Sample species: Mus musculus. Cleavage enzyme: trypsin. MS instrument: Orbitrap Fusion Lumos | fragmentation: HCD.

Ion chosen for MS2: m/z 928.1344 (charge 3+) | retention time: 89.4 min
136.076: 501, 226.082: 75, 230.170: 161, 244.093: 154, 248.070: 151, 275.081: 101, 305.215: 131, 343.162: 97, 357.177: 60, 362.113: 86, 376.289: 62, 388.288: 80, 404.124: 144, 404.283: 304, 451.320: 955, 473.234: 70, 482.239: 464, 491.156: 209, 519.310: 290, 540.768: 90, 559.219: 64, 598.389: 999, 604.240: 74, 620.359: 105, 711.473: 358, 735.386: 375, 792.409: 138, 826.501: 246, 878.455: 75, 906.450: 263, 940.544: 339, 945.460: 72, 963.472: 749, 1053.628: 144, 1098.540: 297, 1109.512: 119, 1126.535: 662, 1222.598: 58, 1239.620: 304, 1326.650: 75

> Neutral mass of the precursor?
Taking the proton mass 1.00728 off the m/z and then multiplying by 3 gives 2781.381 Da.

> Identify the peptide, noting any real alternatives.
[+304.2071]-VDTDGNGYISC[+57.0215]NELNDLFK[+304.2071], 99%

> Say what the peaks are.
y1+ 451.320
y2+ 598.389
y3+ 711.473
y4+ 826.501
y5+ 940.544
y6+ 1053.628
b1+ 404.283
b2+ 519.310
b3+ 620.359
b4+ 735.386
b5+ 792.409
b6+ 906.450
b7+ 963.472
b8+ 1126.535
b9+ 1239.620
b10+ 1326.650
b7-H2O+ 945.460
b8-NH3+ 1109.512
b9-NH3+ 1222.598
a1+ 376.289
a6+ 878.455
a8+ 1098.540
int(NE-H2O) 226.082
int(NE) 244.093
int(SC[+57.0215]) 248.070
int(C[+57.0215]N) 275.081
int(LND) 343.162
int(NEL) 357.177
int(SC[+57.0215]N) 362.113
int(C[+57.0215]NE) 404.124
int(SC[+57.0215]NE) 491.156
immonium Y 136.076
cleaved tag 305.215

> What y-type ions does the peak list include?
y1, y2, y3, y4, y5 and y6.

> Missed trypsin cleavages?
No missed cleavages.